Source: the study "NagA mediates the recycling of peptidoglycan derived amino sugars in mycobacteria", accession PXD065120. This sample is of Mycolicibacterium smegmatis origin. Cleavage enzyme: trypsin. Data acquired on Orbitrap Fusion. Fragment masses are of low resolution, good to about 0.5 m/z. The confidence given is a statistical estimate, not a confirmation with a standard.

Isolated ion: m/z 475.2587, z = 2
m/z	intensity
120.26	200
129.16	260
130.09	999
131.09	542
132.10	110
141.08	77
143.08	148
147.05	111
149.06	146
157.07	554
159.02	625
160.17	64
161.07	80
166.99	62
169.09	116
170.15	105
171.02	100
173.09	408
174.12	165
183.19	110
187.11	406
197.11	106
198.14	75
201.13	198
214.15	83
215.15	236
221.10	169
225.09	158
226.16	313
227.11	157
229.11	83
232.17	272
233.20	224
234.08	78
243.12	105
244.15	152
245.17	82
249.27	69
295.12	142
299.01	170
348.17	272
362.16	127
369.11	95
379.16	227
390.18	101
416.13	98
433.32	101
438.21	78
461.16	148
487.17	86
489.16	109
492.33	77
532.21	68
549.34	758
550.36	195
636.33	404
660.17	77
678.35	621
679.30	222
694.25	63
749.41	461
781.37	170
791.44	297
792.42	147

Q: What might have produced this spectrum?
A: SALEGLGFR (prob. 98%)

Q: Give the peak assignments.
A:
mz,ion
549.34,y5
159.02,b2
678.35,y6
157.07,y1-H2O
791.44,y7
379.16,y3
679.30,y6 iso1
550.36,y5 iso1
244.15,a3
792.42,y7 iso1
362.16,y3-NH3
141.08,b2-H2O
492.33,y4
532.21,y5-NH3

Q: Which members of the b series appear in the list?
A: b2.